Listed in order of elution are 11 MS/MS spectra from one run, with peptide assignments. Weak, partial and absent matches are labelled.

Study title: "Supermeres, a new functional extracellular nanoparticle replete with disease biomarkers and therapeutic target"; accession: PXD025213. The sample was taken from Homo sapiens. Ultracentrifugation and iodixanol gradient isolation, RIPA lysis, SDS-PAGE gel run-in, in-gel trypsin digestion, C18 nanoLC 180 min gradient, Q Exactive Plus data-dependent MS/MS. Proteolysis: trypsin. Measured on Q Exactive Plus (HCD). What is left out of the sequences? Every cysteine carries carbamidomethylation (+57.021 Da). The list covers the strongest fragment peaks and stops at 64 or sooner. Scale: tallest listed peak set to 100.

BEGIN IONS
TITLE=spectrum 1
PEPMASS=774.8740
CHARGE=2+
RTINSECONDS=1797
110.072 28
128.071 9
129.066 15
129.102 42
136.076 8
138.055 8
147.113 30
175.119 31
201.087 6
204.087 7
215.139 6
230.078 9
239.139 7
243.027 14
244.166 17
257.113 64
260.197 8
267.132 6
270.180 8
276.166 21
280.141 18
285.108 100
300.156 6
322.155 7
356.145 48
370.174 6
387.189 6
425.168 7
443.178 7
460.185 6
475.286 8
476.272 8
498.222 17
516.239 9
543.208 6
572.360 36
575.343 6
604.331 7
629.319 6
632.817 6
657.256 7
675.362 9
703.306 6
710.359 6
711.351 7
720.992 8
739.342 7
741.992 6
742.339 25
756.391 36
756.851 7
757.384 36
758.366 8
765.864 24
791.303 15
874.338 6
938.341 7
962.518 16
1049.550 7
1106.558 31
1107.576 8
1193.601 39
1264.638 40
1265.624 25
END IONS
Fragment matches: 147.113: y(1) | 475.286: y(4) | 604.331: y(5) | 675.362: y(6) | 962.518: y(9) | 1049.550: y(10) | 1106.558: y(11) | 1193.601: y(12) | 1264.638: y(13) | 632.817: y(13)++ | 285.108: b(2) | 356.145: b(3) | 443.178: b(4) | 129.102: y(1)-H2O | 425.168: b(4)-H2O | 128.071: a(1) | 257.113: a(2) | 765.864: parent-H2O++ | 201.087: internal EA
Peptide matches:
#1 (+26)-EEASGSSVTAEEAKK (85%)
Modified residues: an acetaldehyde adduct on the N-terminus; Error: +1.3 ppm; Matched intensity: 48%; From protein: X-ray repair cross-complementing protein 5 (XRCC5, P13010); Organism: Homo sapiens; Stretches of unproven order: E1-E2, S7-T9, E12-K14

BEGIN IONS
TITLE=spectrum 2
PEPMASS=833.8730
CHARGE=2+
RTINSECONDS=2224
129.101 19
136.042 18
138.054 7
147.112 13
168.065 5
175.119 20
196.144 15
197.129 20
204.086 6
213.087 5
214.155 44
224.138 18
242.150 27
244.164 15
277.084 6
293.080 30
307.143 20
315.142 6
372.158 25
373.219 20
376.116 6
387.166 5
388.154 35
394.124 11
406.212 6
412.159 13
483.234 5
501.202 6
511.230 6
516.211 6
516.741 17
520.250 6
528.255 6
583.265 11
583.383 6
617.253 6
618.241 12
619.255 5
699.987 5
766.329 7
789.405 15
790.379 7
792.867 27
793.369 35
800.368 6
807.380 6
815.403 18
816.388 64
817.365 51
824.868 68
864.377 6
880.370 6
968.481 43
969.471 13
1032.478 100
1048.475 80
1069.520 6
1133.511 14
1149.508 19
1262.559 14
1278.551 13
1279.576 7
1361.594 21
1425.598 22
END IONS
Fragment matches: 175.119: y(1) | 373.219: y(3) | 766.329: y(6) | 880.370: y(7) | 1048.475: y(9) | 1149.508: y(10) | 1278.551: y(11) | 1425.598: y(12) | 242.150: b(2) | 1361.594: y(12)-CH4SO | 224.138: b(2)-H2O | 372.158: b(3)-NH3 | 501.202: b(4)-NH3 | 214.155: a(2) | 824.868: parent-H2O++ | 376.116: internal EM(diox)T-H2O | 394.124: internal EM(diox)T
Peptide matches:
#1 QLM(ox)ETPANEM(diox)TPTR (90%)
Modified residues: oxidation on M3 and dioxidation on M10; Error: -1.4 ppm; Matched intensity: 35%; From protein: Cytosol aminopeptidase (LAP3, P28838); Organism: Homo sapiens; Stretches of unproven order: Q1-L2, P6-A7, E9-T11, P12-T13

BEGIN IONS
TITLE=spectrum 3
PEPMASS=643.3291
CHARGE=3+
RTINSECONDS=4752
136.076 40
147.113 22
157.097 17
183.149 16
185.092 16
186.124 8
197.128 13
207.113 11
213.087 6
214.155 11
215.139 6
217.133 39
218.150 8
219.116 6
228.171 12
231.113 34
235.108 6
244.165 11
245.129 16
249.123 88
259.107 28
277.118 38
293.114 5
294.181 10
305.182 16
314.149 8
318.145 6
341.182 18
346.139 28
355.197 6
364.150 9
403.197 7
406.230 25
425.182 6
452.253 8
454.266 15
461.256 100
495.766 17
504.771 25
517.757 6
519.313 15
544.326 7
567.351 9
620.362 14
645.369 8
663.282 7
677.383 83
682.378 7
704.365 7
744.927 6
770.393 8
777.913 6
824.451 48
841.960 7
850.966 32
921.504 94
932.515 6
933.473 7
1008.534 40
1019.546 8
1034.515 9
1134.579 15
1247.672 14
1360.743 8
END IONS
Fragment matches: 147.113: y(1) | 244.165: y(2) | 770.393: y(6) | 933.473: y(7) | 1034.515: y(8) | 517.757: y(8)++ | 355.197: y(3)-NH3 | 663.282: b(5)-H2O | 214.155: a(2) | 136.076: imm. Y
Peptide matches:
#1 QLYEM(ox)VLTYNFHQPK as its M+1 isotope (40%)

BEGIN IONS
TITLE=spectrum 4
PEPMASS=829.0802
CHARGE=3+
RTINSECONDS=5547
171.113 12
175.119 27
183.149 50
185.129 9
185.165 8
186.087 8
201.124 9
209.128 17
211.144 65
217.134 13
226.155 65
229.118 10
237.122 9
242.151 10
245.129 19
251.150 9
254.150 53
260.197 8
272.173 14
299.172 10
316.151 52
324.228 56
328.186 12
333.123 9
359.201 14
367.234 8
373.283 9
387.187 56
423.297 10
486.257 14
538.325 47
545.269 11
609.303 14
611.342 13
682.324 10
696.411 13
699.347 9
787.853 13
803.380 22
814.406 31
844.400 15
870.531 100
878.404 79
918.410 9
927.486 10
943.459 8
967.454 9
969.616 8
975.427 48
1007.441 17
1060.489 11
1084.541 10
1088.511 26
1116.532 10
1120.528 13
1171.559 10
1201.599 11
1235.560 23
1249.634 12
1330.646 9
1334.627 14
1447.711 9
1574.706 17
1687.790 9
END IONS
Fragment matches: 175.119: y(1) | 272.173: y(2) | 359.201: y(3) | 609.303: y(5) | 803.380: y(7) | 918.410: y(8) | 975.427: y(9) | 1088.511: y(10) | 1201.599: y(11) | 1330.646: y(12) | 1574.706: y(14) | 787.853: y(14)++ | 1687.790: y(15) | 844.400: y(15)++ | 967.454: y(17)++ | 1116.532: y(20)++ | 254.150: b(2) | 367.234: b(3) | 699.347: b(6) | 1084.541: y(20)-CH4SO++ | 237.122: b(2)-NH3 | 682.324: b(6)-NH3 | 226.155: a(2) | 299.172: internal LGQ | 328.186: internal VID | 333.123: internal GQM(ox)
Peptide matches:
#1 (+26)-QVLGQM(ox)VIDEELLGDGHSYSPR (85%)
Modified residues: an acetaldehyde adduct on the N-terminus and oxidation on M6; Error: +9.4 ppm; Matched intensity: 35%; From protein: Proteasome subunit beta type-4 (PSMB4, P28070); Organism: Homo sapiens; Stretches of unproven order: Q1-V2, G4-Q5, D9-E10, G16-H17, S18-Y19

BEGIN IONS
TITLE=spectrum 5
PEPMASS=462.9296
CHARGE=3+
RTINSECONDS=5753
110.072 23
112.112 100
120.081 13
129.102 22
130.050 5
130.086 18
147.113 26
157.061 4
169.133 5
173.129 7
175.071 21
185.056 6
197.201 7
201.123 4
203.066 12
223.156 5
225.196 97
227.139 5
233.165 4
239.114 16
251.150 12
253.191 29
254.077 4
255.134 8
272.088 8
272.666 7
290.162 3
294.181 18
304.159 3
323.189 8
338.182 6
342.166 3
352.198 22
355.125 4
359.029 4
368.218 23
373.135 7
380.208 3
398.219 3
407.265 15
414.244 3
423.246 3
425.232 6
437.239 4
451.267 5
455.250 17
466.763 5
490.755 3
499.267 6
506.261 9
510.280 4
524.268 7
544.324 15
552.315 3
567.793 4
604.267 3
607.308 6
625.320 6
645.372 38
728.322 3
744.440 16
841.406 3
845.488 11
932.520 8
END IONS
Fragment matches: 147.113: y(1) | 294.181: y(2) | 407.265: y(3) | 544.324: y(4) | 272.666: y(4)++ | 645.372: y(5) | 323.189: y(5)++ | 744.440: y(6) | 845.488: y(7) | 423.246: y(7)++ | 932.520: y(8) | 466.763: y(8)++ | 510.280: y(9)++ | 567.793: y(10)++ | 253.191: b(2) | 368.218: b(3) | 455.250: b(4) | 490.755: b(9)++ | 129.102: y(1)-H2O | 130.086: y(1)-NH3 | 414.244: y(7)-H2O++ | 437.239: b(4)-H2O | 524.268: b(5)-H2O | 625.320: b(6)-H2O | 112.112: a(1) | 225.196: a(2) | 157.061: internal SS-H2O | 173.129: internal TV-CO | 175.071: internal SS | 185.056: internal DS-H2O | 201.123: internal TV | 203.066: internal DS | 223.156: internal HL-CO | 239.114: internal TH | 251.150: internal HL | 338.182: internal VTH | 352.198: internal THL | 398.219: internal HLF | 451.267: internal VTHL | 499.267: internal THLF | 110.072: imm. H | 120.081: imm. F
Peptide matches:
#1 (+26)-LLDSSTVTHLFK (90%)
Modified residues: an acetaldehyde adduct on the N-terminus; Error: +8.3 ppm; Matched intensity: 86%; From protein: Proteasome subunit alpha type-6 (PSMA6, P60900); Organism: Homo sapiens; Stretches of unproven order: L1-L2

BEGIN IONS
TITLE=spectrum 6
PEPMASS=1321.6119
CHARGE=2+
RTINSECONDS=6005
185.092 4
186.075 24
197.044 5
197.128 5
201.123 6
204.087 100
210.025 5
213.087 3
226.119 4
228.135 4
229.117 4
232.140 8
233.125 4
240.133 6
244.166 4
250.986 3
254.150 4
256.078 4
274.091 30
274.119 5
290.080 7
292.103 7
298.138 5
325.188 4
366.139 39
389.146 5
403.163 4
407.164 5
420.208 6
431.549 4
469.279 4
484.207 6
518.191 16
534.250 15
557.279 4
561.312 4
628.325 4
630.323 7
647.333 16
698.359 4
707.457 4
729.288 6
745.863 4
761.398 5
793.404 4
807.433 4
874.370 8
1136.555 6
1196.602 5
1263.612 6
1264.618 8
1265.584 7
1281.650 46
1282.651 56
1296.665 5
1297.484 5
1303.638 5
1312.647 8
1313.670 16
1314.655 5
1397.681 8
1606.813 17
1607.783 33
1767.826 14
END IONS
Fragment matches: 420.208: y(4) | 534.250: y(5) | 647.333: y(6) | 1281.650: y(12) | 1606.813: y(15) | 229.117: b(2) | 389.146: b(3) | 518.191: b(4) | 874.370: b(7) | 1263.612: y(12)-H2O | 1264.618: y(12)-NH3 | 201.123: a(2) | 403.163: internal LCE | 1282.651: y(12) M+1
Peptide matches:
#1 DLCELNECPLDPGGYFIINGSEK as its M+2 isotope (90%)
Modified residues: only the fixed ones; Matched intensity: 31%; From protein: DNA-directed RNA polymerase II subunit RPB2 (POLR2B, P30876); Organism: Homo sapiens; Stretches of unproven order: D1-L2, L5-E7, P9-D11, P12-I17, G20-K23

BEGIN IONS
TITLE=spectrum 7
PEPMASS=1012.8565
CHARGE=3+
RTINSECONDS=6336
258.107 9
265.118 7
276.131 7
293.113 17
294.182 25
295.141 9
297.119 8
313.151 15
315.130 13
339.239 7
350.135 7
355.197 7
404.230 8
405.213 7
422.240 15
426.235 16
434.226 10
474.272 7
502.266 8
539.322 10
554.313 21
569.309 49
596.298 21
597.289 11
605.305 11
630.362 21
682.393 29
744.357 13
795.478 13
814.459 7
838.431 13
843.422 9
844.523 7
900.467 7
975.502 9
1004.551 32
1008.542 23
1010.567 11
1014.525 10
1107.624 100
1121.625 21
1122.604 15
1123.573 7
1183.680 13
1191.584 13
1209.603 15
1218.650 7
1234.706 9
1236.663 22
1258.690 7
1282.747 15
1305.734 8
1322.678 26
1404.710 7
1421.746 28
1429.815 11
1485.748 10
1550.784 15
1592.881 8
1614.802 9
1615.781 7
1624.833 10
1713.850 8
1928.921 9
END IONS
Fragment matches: 294.182: y(2) | 422.240: y(3) | 569.309: y(4) | 682.393: y(5) | 795.478: y(6) | 1010.567: y(8) | 1107.624: y(9) | 554.313: y(9)++ | 1236.663: y(10) | 1421.746: y(12) | 1550.784: y(13) | 1713.850: y(14) | 502.266: b(5) | 630.362: b(6) | 975.502: b(9) | 1209.603: b(11) | 605.305: b(11)++ | 1322.678: b(12) | 1485.748: b(13) | 1614.802: b(14) | 1928.921: b(17) | 404.230: y(3)-H2O | 405.213: y(3)-NH3 | 1218.650: y(10)-H2O | 1404.710: y(12)-NH3 | 1191.584: b(11)-H2O | 596.298: b(11)-H2O++ | 1258.690: b(12)-CH4SO | 474.272: a(5) | 258.107: internal QE | 265.118: internal YE-CO | 293.113: internal YE | 295.141: internal PSQ-H2O | 297.119: internal EGQ-H2O | 313.151: internal PSQ | 315.130: internal EGQ | 339.239: internal PLK | 350.135: internal YEG | 355.197: internal SGPL | 426.235: internal PSQI | 539.322: internal PSQII
Peptide matches:
#1 FSGPLKPM(ox)TFSIYEGQEPSQIIFQFK as its M+1 isotope (99%)
Modified residues: oxidation on M8; Matched intensity: 71%; From protein: Cadherin-17 (CDH17, Q12864); Organism: Homo sapiens; Stretches of unproven order: F1-L5, P7-T9, F10-S11, G15-Q16, S19-Q20, F25-K26

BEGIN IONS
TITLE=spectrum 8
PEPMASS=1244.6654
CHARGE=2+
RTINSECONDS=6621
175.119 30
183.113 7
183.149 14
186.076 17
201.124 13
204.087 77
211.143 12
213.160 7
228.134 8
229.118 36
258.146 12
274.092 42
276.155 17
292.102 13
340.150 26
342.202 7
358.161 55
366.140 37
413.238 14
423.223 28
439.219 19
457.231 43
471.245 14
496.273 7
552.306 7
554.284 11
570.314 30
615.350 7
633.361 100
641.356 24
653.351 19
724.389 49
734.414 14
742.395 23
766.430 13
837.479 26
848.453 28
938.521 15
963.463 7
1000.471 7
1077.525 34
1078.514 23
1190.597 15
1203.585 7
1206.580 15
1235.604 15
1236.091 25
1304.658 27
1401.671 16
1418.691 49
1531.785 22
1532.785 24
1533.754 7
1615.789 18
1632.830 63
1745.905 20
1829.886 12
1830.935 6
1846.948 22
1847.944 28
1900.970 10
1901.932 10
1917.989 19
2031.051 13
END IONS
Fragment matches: 276.155: y(2) | 423.223: y(3) | 633.361: y(5) | 734.414: y(6) | 848.453: y(7) | 963.463: y(8) | 1077.525: y(9) | 1190.597: y(10) | 1304.658: y(11) | 1418.691: y(12) | 1531.785: y(13) | 1632.830: y(14) | 1745.905: y(15) | 1846.948: y(16) | 1917.989: y(17) | 2031.051: y(18) | 229.118: b(2) | 358.161: b(3) | 457.231: b(4) | 570.314: b(5) | 641.356: b(6) | 742.395: b(7) | 258.146: y(2)-H2O | 615.350: y(5)-H2O | 1401.671: y(12)-NH3 | 1615.789: y(14)-NH3 | 1900.970: y(17)-NH3 | 340.150: b(3)-H2O | 439.219: b(4)-H2O | 552.306: b(5)-H2O | 724.389: b(7)-H2O | 837.479: b(8)-H2O | 938.521: b(9)-H2O | 201.124: a(2) | 183.149: internal PL-CO | 211.143: internal PL | 213.160: internal VL | 228.134: internal LN | 342.202: internal EVL | 413.238: internal EVLA | 1532.785: y(13) M+1 | 1847.944: y(16) M+1
Peptide matches:
#1 EVEVLATITLNNLNDNTPLFEK as its M+1 isotope (99%)
Modified residues: none; Matched intensity: 71%; From protein: Protocadherin Fat 1 (FAT1, Q14517); Organism: Homo sapiens; Stretches of unproven order: E1-V2, P18-L19, E21-K22

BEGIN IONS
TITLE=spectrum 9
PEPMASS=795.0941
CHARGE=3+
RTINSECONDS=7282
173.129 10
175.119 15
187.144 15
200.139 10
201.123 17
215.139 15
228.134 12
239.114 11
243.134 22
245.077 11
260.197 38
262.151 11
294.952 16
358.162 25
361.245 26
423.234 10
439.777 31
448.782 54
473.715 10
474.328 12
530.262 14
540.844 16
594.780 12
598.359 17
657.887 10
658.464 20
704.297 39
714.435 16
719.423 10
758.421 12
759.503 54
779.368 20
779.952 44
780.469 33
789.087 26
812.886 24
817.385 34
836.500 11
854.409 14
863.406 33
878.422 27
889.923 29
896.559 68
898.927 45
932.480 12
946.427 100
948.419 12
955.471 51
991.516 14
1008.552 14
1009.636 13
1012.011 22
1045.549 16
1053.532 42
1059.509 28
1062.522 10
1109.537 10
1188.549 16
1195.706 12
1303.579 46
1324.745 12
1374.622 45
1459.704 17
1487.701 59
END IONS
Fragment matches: -
Peptide matches: unknown

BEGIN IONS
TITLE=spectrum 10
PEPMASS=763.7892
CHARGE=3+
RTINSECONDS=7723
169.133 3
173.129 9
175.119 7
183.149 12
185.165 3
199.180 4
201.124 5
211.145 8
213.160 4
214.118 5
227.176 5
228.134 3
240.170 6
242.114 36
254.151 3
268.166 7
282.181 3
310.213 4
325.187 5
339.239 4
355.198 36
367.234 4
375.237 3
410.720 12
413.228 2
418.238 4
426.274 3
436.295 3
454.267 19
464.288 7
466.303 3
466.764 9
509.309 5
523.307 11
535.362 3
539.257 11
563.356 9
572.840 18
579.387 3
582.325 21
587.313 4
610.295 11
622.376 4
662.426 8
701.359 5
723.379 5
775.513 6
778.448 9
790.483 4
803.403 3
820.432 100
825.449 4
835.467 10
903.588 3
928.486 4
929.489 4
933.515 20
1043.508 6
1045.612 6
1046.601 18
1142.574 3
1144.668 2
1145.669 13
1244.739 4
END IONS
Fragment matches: 175.119: y(1) | 539.257: y(5) | 610.295: y(6) | 723.379: y(7) | 820.432: y(8) | 410.720: y(8)++ | 933.515: y(9) | 1046.601: y(10) | 1145.669: y(11) | 1244.739: y(12) | 242.114: b(2) | 355.198: b(3) | 454.267: b(4) | 582.325: b(5) | 778.448: b(7) | 835.467: b(8) | 1045.612: b(10) | 1144.668: b(11) | 803.403: y(8)-NH3 | 214.118: a(2) | 426.274: a(4) | 183.149: internal PL-CO | 185.165: internal LV-CO | 199.180: internal LL-CO | 211.145: internal PL | 213.160: internal LV | 227.176: internal LL | 228.134: internal VQ | 254.151: internal PVG | 268.166: internal GPL | 282.181: internal PLA | 310.213: internal PLV | 325.187: internal VQP | 367.234: internal VGPL | 464.288: internal PVGPL | 563.356: internal PVGPLV
Peptide matches:
#1 (+26)-SQLVQPVGPLVVLLPLAGGYSR (85%)
Modified residues: an acetaldehyde adduct on the N-terminus; Error: +8.8 ppm; Matched intensity: 75%; From protein: Proprotein convertase subtilisin/kexin type 9 (PCSK9, Q8NBP7); Organism: Homo sapiens; Stretches of unproven order: S1-Q2, P6-V7, P9-L10, G18-S21

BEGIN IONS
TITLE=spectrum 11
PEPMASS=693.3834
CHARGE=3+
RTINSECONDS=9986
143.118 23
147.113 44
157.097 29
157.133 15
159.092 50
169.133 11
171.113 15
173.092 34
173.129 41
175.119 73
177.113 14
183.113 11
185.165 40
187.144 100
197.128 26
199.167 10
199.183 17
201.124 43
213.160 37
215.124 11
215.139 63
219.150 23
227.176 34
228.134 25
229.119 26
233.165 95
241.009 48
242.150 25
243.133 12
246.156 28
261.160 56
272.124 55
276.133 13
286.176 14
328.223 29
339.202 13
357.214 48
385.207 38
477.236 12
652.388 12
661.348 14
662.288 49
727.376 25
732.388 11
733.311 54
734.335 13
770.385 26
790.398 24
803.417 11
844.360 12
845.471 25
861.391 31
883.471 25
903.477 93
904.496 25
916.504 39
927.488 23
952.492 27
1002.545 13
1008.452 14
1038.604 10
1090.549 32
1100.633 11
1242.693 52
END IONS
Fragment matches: 147.113: y(1) | 261.160: y(3) | 477.236: y(5) | 727.376: y(7) | 927.488: y(9) | 1090.549: y(10) | 215.139: b(2) | 328.223: b(3) | 197.128: b(2)-H2O | 187.144: a(2)
Peptide matches:
#1 TLLLTSSATVYSIHISEGGK as its M+1 isotope (90%)
Modified residues: none; Matched intensity: 21%; From protein: Cell migration-inducing and hyaluronan-binding protein (CEMIP, Q8WUJ3); Organism: Homo sapiens; Stretches of unproven order: T1-L2, L4-V10, S12-I13, H14-I15, S16-E17